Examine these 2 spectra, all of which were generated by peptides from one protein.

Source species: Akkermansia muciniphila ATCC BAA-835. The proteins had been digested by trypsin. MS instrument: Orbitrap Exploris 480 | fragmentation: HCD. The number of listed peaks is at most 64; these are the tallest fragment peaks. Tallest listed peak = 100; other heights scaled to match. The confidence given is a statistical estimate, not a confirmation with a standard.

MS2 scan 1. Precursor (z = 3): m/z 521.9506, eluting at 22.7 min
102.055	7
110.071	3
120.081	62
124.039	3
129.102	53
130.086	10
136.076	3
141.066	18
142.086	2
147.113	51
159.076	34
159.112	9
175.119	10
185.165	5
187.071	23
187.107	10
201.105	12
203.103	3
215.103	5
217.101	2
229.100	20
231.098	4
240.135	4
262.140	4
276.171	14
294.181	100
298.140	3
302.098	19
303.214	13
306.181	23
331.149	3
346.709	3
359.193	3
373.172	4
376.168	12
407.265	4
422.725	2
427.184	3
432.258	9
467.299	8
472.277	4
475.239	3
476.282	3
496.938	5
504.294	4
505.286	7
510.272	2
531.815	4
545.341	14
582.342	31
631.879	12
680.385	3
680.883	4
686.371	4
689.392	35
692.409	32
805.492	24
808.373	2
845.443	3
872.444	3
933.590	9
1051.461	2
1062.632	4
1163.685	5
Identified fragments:
- 175.12: y(1) +R
- 303.21: y(2) +K
- 432.26: y(3) +E
- 545.34: y(4) +L
- 692.41: y(5) +F
- 346.71: y(5)++
- 805.49: y(6) +I
- 933.59: y(7) +K
- 467.30: y(7)++
- 1062.63: y(8) +E
- 531.82: y(8)++
- 1163.69: y(9) +T
- 582.34: y(9)++
- 631.88: y(10)++ +V
- 689.39: y(11)++ +D
- 187.07: b(2) +GE
- 302.10: b(3) +D
- 872.44: b(8)
- 680.39: y(11)-H2O++
- 680.88: y(11)-NH3++
- 159.08: a(2)
- 187.11: internal DV-CO
- 203.10: internal TE-CO
- 215.10: internal DV
- 231.10: internal TE
- 359.19: internal TEK
- 472.28: internal TEKI
- 102.06: immonium E
- 120.08: immonium F
Candidate sequences:
1. GEDVTEKIFLEKR (secure, 99%)

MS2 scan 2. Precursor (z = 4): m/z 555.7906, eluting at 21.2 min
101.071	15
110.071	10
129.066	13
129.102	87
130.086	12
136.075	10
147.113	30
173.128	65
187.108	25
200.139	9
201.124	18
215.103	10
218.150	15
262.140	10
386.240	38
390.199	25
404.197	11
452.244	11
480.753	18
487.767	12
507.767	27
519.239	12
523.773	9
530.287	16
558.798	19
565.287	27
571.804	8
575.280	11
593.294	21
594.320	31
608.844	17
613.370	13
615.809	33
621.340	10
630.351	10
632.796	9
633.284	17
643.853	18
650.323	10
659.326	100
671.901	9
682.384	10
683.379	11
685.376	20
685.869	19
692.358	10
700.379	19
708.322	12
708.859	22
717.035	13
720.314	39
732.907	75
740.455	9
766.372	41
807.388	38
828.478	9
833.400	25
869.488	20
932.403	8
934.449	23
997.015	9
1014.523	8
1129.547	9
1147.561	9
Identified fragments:
- 147.11: y(1) +K
- 262.14: y(2) +D
- 390.20: y(4) +GA
- 519.24: y(5) +E
- 633.28: y(6) +N
- 720.31: y(7) +S
- 833.40: y(8) +L
- 934.45: y(9) +T
- 1147.56: y(11) +NV
- 692.36: y(13)++ +HV
- 565.29: y(16)+++ +RPG
- 997.02: y(19)++ +DLA
- 523.77: y(20)++++ +V
- 717.04: y(21)+++ +G
- 129.07: b(2) +AG
- 683.38: b(7)
- 487.77: b(10)++ +PGH
- 594.32: b(12)++ +VN
- 643.85: b(13)++ +V
- 129.10: y(1)-H2O
- 130.09: y(1)-NH3
- 1129.55: y(11)-H2O
- 685.38: b(14)-H2O++
- 685.87: b(14)-NH3++
- 101.07: a(2)
- 200.14: a(3)
- 110.07: immonium H
Candidate sequences:
1. AGVDLARPGHVNVTLSNEGADK (secure, 99%)
Another precursor seems to contribute: VKDYSVDVSTDGEKWQPAAK (4+, m/z 556.53): y(2) 218.15, y(4) 386.24, b(5) 593.29, y(6) 700.38, b(7) 807.39, y(7) 828.48

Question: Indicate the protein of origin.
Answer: Multifunctional fusion protein (secD, B2UL50).

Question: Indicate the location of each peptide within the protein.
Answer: GEDVTEKIFLEKR (191-203), AGVDLARPGHVNVTLSNEGADK (214-235).

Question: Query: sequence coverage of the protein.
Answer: covered=35; length=793 residues; coverage=4%